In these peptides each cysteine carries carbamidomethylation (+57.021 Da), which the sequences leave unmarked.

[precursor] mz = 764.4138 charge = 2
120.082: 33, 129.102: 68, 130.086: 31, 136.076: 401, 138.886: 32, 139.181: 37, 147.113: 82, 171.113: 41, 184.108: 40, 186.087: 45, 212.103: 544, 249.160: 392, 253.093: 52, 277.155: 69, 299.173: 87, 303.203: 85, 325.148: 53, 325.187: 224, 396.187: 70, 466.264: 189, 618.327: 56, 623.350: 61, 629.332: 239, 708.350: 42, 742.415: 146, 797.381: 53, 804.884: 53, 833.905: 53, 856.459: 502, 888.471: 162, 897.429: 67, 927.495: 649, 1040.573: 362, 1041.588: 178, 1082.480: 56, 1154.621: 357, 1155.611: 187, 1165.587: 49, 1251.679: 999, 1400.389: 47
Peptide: IYPNLANLYYGVK, 99%
Share of listed intensity explained: 81%
Bonds covered: 10 of 12
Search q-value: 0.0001
Protein: Uncharacterized protein LOC113500044 (LOC113500044, A0A7E5W776)
Stretches of unproven order: I1-Y2, G11-V12
Fragment ions: y1-18 at 129.102, y1-17 at 130.086, imm(Y) at 136.076, y1 at 147.113, PN-28 internal at 184.108, AN internal at 186.087, PN internal at 212.103, a2 at 249.160, b2 at 277.155, NLA internal at 299.173, y3 at 303.203, PNL internal at 325.187, y4 at 466.264, PNLANL internal at 623.350, y5 at 629.332, y6 at 742.415, y7 at 856.459, y8 at 927.495, y9 at 1040.573, y10 at 1154.621, y11 at 1251.679

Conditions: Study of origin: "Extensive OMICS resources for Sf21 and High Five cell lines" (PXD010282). The study covers Spodoptera frugiperda and Trichoplusia ni. Sample conditions: strain: High Five; material: cells; extract: tryptic peptides, high pH reversed-phase prefractionated; method: MaxQuant Andromeda peak list, HCD FTMS. Enzyme: trypsin. Note that fragments of known charge are reported as if singly charged.